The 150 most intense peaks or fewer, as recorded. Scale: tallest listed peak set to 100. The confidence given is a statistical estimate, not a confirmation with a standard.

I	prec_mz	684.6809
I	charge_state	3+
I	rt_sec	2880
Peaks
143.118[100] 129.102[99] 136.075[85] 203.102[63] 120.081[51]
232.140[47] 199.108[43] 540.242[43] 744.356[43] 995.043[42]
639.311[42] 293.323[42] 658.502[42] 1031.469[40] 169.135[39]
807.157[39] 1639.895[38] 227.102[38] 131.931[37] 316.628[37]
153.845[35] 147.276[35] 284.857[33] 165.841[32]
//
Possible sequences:
#1 GIPENQAVVLSAENNFHGR (0.60)
#2 something else (0.40)
Precursor neutral mass: 2051.021 Da
Interpreted peaks:
232.140,y2+
744.356,y6+
1031.469,y9+
639.311,b6+
143.118,a2+
540.242,PENQA internal
120.081,Imm-F

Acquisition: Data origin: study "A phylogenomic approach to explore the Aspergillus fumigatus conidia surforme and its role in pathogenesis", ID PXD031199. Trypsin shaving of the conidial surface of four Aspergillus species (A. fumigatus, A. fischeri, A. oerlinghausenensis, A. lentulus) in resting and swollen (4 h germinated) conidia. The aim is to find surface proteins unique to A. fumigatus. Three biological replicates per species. Sample details: material: conidial surface peptides (trypsin shaving); medium: potato dextrose agar. Protein digestion was performed with trypsin. What were the spectra measured on? Q Exactive HF.